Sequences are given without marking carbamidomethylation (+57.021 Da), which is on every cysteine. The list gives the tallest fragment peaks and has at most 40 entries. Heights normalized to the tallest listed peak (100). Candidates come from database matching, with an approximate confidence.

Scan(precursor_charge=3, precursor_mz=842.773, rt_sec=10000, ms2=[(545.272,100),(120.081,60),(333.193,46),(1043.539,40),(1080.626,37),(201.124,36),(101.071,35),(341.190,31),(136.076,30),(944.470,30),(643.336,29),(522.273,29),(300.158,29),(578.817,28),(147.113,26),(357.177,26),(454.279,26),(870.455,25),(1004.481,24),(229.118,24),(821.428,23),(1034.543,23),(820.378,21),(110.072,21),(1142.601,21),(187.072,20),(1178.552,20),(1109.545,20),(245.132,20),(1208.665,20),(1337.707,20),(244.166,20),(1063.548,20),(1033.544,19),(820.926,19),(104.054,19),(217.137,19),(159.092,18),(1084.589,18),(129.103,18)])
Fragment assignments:
  147.113 y1
  341.190 y3
  454.279 y4
  1080.626 y10
  1208.665 y11
  1337.707 y12
  820.926 y15++
  870.455 y16++
  229.118 b2
  357.177 b3
  129.103 y1-H2O
  201.124 a2
  101.071 Imm-Q
  104.054 Imm-M
  110.072 Imm-H
  821.428 y15++ 13C
Likeliest peptide: LDQETSIVTAMQ[Deamidated]QGQTNLILGHK
Probability correct: 0.60
Other contenders: LDQETSIVTAMQQGQTNLILGHK at M+1 - 0.20; LDQETSIVTAMQQ[Deamidated]GQTNLILGHK - 0.05
Protein: Nucleoporin 210 (NUP210, A0A8V1A6M1)
Protein positions: 299-321
Species: Gallus gallus

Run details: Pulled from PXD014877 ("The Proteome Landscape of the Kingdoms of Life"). The sample: organism: Gallus gallus; fraction: high-pH fraction 7. The protein sample was treated with trypsin for digestion. Instrument: Q Exactive (fragmentation by HCD).